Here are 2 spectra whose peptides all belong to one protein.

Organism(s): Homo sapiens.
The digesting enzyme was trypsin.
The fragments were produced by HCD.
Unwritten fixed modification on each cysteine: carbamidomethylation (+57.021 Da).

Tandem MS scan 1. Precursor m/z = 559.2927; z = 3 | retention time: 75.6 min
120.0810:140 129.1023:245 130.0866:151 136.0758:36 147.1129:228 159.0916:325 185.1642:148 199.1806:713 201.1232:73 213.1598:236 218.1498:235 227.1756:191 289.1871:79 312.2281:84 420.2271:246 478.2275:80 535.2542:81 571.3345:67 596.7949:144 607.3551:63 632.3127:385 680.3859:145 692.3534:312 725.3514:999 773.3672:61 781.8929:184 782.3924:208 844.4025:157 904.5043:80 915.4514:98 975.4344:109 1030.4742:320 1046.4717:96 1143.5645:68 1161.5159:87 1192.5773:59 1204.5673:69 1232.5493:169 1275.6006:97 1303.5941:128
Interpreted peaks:
147.1129	y1 +K
218.1498	y2 +A
289.1871	y3 +A
420.2271	y4 +M
535.2542	y5 +D
1192.5773	y10
596.7949	y10++
632.3127	y11++ +A
725.3514	y12++ +W
781.8929	y13++ +L
227.1756	b2 +LL
129.1023	y1-H2O
130.0866	y1-NH3
201.1232	y2-NH3
975.4344	y8-NH3
199.1806	a2
159.0916	W immonium
782.3924	y13++ isotope
Proposed sequence: LLWASLRWDDMAAK (prob. 99%)

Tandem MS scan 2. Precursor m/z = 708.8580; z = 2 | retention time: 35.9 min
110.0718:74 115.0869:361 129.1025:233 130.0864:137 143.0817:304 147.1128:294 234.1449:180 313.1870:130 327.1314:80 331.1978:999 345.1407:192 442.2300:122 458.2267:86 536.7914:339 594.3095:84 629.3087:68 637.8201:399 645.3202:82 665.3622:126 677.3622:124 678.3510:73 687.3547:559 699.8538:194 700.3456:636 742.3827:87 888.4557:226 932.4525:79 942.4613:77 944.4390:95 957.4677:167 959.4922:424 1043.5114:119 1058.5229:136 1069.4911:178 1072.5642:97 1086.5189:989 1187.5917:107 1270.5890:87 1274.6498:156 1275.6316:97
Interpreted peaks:
147.1128	y1 +K
234.1449	y2 +S
331.1978	y3 +P
645.3202	y6 +GQE
888.4557	y8 +SR
959.4922	y9 +A
536.7914	y10++ +L
1187.5917	y11 +D
594.3095	y11++
637.8201	y12++ +S
143.0817	b1 +[Carbamyl]-V
345.1407	b3 +SD
458.2267	b4 +L
957.4677	b9
1086.5189	b10 +E
129.1025	y1-H2O
130.0864	y1-NH3
313.1870	y3-H2O
442.2300	y4-H2O
942.4613	y9-NH3
629.3087	y12-NH3++
327.1314	b3-H2O
1069.4911	b10-NH3
115.0869	a1
1058.5229	a10
699.8538	precursor-H2O++
700.3456	precursor-NH3++
Proposed sequence: [Carbamyl]-VSDLASRGQEPSK (prob. 99%)

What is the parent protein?
Nucleosome-remodeling factor subunit BPTF (BPTF, Q12830).